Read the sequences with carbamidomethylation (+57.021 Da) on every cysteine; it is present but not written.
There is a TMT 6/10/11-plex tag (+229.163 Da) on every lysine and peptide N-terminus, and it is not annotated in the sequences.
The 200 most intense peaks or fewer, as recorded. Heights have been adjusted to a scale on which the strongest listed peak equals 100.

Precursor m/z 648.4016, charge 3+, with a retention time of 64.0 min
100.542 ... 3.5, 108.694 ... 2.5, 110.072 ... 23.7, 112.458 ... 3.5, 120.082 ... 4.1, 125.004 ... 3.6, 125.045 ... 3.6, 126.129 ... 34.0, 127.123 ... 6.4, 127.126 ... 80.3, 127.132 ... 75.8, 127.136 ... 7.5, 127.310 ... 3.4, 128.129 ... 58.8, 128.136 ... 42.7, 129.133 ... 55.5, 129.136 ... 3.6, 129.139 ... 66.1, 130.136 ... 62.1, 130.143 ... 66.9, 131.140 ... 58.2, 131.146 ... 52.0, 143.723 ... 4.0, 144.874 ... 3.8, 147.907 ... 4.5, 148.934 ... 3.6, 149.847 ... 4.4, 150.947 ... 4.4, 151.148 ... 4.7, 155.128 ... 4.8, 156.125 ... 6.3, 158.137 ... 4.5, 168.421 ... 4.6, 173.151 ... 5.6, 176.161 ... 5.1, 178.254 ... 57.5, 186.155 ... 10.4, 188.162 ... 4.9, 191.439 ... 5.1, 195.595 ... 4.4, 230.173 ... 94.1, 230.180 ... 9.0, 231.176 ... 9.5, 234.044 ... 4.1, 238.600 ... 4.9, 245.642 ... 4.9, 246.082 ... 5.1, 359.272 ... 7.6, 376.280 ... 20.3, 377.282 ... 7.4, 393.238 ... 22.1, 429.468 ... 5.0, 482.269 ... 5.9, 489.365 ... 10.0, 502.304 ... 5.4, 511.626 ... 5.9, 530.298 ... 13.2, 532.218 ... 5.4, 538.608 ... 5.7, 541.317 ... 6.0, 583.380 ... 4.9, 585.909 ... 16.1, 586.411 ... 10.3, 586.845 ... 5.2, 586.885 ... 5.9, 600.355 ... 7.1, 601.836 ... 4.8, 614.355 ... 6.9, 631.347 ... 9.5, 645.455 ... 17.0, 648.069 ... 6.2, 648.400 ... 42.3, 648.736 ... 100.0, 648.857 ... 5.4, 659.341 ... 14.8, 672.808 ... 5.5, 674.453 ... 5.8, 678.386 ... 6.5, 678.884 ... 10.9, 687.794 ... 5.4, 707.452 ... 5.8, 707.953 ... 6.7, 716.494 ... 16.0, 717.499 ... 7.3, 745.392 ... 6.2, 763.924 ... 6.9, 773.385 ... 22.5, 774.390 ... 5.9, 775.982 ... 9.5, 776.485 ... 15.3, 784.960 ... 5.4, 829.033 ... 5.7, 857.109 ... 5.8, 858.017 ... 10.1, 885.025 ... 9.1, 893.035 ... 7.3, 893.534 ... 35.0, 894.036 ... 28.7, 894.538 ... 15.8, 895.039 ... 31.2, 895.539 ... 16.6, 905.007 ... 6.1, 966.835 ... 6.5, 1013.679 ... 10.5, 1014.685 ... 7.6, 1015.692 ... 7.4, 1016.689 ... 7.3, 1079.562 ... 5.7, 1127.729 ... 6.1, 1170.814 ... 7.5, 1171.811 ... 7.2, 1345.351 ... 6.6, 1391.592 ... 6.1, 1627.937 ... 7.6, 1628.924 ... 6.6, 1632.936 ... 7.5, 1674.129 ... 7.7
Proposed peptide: YHENPKAGVLK, probability 99%
Modifications: only the fixed ones; Monoisotopic mass: 1942.1609 Da; Precursor mass error: +11.4 ppm; Explained intensity: 62%; Protein: Sulfite reductase, dissimilatory-type beta subunit (Dhaf_0253, B8G0Q2); Position in protein: 28-38; Observed mass: 1942.183 Da; Stretches of unproven order: P5-K6
Fragment annotation: immonium H = 110.072, tag reporter = 126.129, tag reporter = 127.123, tag reporter = 127.126, tag reporter = 127.132, tag reporter = 127.136, tag reporter = 128.129, tag reporter = 128.136, tag reporter = 129.133, tag reporter = 129.136, tag reporter = 129.139, tag reporter = 130.136, tag reporter = 130.143, tag reporter = 131.140, tag reporter = 131.146, cleaved tag = 230.173, cleaved tag isotope = 231.176, y1 = 376.280, y1 isotope = 377.282, b1 = 393.238, y2 = 489.365, a2 = 502.304, b2 = 530.298, PKAG internal = 583.380, y7++ = 585.909, y7++ isotope = 586.411, b6++ = 614.355, a3 = 631.347, y4 = 645.455, precursor+++ = 648.400, b3 = 659.341, b8++ = 678.386, y9++ = 707.452, y9++ isotope = 707.953, y5 = 716.494, y5 isotope = 717.499, a4 = 745.392, b4 = 773.385, b4 isotope = 774.390, y10++ = 775.982, y10++ isotope = 776.485, y7 = 1170.814, y7 isotope = 1171.811

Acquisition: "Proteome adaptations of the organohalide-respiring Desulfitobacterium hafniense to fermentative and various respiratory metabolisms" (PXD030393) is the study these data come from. Material from Desulfitobacterium hafniense DCB-2 was analysed. Recorded for this sample: strain: DCB-2; material: cells; extract: OFF-Gel peptide fraction; fraction: 11. Enzyme used for proteolysis: trypsin. Fragmentation was carried out by HCD, with Orbitrap Fusion Lumos as the instrument.